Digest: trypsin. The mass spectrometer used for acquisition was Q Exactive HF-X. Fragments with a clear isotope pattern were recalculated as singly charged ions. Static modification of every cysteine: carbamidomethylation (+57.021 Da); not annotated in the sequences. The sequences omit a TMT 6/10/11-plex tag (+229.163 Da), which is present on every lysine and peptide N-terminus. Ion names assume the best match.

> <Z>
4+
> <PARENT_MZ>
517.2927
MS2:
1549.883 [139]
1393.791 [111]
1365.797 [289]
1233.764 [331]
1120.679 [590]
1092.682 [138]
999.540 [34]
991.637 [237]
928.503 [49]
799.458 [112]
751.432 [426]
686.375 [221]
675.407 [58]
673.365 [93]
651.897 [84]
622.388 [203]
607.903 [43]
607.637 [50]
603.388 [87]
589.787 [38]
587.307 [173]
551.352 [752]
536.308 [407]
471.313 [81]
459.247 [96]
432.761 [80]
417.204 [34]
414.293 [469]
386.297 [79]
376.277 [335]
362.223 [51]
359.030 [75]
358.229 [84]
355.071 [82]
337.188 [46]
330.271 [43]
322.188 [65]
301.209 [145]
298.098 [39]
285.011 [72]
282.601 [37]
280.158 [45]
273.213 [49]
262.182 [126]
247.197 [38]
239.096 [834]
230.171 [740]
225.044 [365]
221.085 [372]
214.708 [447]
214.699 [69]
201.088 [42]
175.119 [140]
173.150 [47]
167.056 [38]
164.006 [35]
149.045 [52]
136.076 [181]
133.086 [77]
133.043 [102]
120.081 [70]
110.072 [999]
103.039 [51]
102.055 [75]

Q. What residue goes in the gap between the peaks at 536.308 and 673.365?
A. Measured gap 137.057 versus residue mass 137.059: a match to histidine (H).

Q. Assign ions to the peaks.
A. y(1) = 376.28 | y(2) = 536.31 | y(3) = 673.37 | y(3)^2+ = 337.19 | y(4)^2+ = 417.20 | b(1) = 358.23 | b(2) = 471.31 | b(4) = 991.64 | b(5) = 1120.68 | b(6) = 1233.76 | b(7) = 1393.79 | a(5) = 1092.68 | a(7) = 1365.80 | imm(E) = 102.06 | imm(H) = 110.07 | imm(C(cam)) = 133.04 | imm(Y) = 136.08 | cleaved tag = 230.17

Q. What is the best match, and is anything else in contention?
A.
1. QIYKELCHCK (0.99)

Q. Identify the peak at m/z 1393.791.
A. m/z 1393.791: b(7), the first 7 residues (QIYKELC), charge 1+.